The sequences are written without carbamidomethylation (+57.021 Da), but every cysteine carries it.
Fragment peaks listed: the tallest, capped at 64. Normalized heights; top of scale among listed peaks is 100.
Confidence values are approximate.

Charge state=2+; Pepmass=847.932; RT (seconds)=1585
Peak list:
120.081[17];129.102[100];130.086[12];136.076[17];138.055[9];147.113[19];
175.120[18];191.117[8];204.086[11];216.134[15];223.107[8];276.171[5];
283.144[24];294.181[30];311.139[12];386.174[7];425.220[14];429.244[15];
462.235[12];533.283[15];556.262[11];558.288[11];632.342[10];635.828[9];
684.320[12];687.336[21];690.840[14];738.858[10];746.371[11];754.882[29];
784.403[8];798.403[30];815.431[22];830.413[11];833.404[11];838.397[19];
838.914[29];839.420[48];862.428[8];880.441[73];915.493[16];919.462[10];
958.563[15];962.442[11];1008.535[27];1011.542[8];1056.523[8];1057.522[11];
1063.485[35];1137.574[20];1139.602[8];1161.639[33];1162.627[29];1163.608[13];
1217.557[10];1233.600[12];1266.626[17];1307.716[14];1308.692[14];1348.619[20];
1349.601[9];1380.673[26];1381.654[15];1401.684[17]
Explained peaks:
- 147.113: y(1)
- 294.181: y(2)
- 425.220: y(3)
- 556.262: y(4)
- 684.320: y(5)
- 880.441: y(7)
- 1008.535: y(8)
- 1137.574: y(9)
- 1266.626: y(10)
- 1380.673: y(11)
- 690.840: y(11)++
- 754.882: y(12)++
- 798.403: y(13)++
- 429.244: b(4)
- 558.288: b(5)
- 687.336: b(6)
- 815.431: b(7)
- 1011.542: b(9)
- 1139.602: b(10)
- 635.828: b(11)++
- 1401.684: b(12)
- 129.102: y(1)-H2O
- 130.086: y(1)-NH3
- 276.171: y(2)-H2O
- 746.371: y(12)-NH3++
- 839.420: precursor-NH3++
- 216.134: int SK
- 120.081: imm F
Sequence: VSKNEEKPVQMMFK - 0.99
Modified residues: none | Protein: Serpin B6 (SERPINB6, P35237) | Protein's organism: Homo sapiens | Observed mass: 1693.849 Da | Residues whose order the peaks leave open: P8-V9

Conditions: Peptides were generated by digestion with trypsin.